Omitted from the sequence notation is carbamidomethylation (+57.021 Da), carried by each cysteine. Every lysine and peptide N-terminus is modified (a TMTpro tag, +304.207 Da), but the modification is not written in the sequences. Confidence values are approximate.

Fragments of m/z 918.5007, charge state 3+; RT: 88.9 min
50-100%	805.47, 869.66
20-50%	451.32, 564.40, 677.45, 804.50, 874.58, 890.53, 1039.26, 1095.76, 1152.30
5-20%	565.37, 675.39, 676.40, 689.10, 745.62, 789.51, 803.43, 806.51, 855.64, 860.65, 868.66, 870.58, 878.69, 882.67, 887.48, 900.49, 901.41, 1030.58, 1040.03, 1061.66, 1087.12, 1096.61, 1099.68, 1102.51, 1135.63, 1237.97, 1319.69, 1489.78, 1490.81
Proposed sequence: ILDTWQEEGIENSQEILK
Chance of being right: 0.90
Molecular formula: C110[13C]14H199N25[15N]4O40
Intensity explained: 35%
Backbone bonds with an ion: 9 of 17
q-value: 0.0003
Taxon: Homo sapiens
Measured neutral mass: 2752.480 Da
Peak identities: 451.32 (y1) | 564.40 (y2) | 565.37 (y2 13C) | 677.45 (y3) | 689.10 (b9(2+)) | 745.62 (b10(2+)) | 789.51 (y4-NH3) | 806.51 (y4) | 1039.26 (b15(2+)) | 1061.66 (b6) | 1095.76 (b16(2+)) | 1135.63 (y7) | 1152.30 (b17(2+)) | 1319.69 (b8) | 1489.78 (b10) | 1490.81 (b10 13C)

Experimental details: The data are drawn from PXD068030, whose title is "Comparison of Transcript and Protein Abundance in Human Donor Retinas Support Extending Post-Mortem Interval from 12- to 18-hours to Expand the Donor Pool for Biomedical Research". Source species: Homo sapiens. Recorded for this sample: material: retina (macular punch inferior to fovea); mixed in multiplex: post-mortem interval 12 h and 18 h, 7 donors; fraction: high pH fraction 23% acetonitrile. Peptides were produced with trypsin as the protease. Recorded with CID fragmentation (instrument: Orbitrap Eclipse). Fragment masses are of low resolution, good to about 0.5 m/z.